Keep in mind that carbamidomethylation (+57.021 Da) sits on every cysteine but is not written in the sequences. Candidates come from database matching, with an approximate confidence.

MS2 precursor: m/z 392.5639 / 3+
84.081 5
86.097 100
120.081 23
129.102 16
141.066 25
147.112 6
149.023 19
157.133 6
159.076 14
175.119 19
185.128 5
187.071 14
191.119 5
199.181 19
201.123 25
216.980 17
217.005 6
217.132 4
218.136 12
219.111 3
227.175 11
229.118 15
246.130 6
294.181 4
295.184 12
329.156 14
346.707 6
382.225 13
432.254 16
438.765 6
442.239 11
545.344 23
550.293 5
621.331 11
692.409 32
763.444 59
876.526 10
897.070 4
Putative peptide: ADLLAFLKER (prob. 99%)
Mass error: -1.0 ppm
Backbone bonds with an ion: 7 of 9
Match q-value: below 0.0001
Organism: Streptococcus mutans
Measured neutral mass: 1174.670 Da
Order not shown by the fragments: A1-D2, K8-E9
Fragment matches:
imm(K-NH3): 84.081
imm(L/I): 86.097
imm(F): 120.081
internal LA-CO: 157.133
a2: 159.076
y1: 175.119
internal LA: 185.128
b2: 187.071
internal AF-CO: 191.119
internal LL-CO: 199.181
internal DL-CO: 201.123
internal AF: 219.111
internal LL: 227.175
internal DL: 229.118
y5++: 346.707
y6++: 382.225
y3: 432.254
y7++: 438.765
y4: 545.344
y5: 692.409
y6: 763.444
y7: 876.526

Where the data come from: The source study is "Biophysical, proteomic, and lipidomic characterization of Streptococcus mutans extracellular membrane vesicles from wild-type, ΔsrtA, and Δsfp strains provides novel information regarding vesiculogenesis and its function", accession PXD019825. The analysed material came from Streptococcus mutans serotype C. The sample: material: cytoplasmic membrane; medium: Terleckyj defined medium; genotype: srtA deletion. Digestion of the proteins employed trypsin. Instrument = Q Exactive HF.